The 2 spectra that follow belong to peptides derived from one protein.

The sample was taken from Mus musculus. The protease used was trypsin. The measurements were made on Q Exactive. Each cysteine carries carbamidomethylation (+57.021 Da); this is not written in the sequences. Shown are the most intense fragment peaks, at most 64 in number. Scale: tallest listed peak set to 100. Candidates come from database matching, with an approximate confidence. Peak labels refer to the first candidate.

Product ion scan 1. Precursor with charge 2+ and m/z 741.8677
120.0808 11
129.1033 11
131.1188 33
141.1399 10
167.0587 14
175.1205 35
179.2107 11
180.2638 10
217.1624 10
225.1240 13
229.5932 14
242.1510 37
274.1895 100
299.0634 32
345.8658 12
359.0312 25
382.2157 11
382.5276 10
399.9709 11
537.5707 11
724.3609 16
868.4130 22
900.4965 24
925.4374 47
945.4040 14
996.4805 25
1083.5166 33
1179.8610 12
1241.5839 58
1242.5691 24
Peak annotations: y1 +R 175.1205, y2 +V 274.1895, y6 724.3609, y8 +SG 868.4130, y9 +G 925.4374, y10 +A 996.4805, y11 +S 1083.5166, y13 +SA 1241.5839, b2 +LQ 242.1510, b2-NH3 225.1240, b4-H2O 382.2157, F immonium 120.0808
Top hit: LQSASAGSGSFTDVR, probability 0.99

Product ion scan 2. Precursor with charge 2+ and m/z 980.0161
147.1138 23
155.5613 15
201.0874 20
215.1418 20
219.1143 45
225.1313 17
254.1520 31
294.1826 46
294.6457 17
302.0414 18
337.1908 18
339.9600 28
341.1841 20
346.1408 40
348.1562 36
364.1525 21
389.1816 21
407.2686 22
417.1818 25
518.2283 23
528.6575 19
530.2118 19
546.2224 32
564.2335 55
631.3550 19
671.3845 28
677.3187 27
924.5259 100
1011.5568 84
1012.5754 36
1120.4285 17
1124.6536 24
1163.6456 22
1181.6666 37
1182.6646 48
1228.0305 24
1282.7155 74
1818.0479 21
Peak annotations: y1 +K 147.1138, y2 +F 294.1826, y3 +L 407.2686, y5 +TY 671.3845, y8 +PGV 924.5259, y9 +S 1011.5568, y10 +L 1124.6536, y11 +G 1181.6666, y12 +T 1282.7155, b3 +N(+0.98)TF 364.1525, b5 +AE 564.2335, b6 +I 677.3187, y11-H2O 1163.6456, b3-H2O 346.1408, b4-H2O 417.1818, b5-H2O 546.2224, internal AE 201.0874, internal IT 215.1418, internal FA 219.1143, internal PGV 254.1520, internal SPGV 341.1841, internal FAE 348.1562, y11 iso1 1182.6646
Top hit: N(+0.98)TFAEITGLSPGVTYLFK, probability 0.98

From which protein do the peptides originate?
Fibronectin (Fn1, P11276).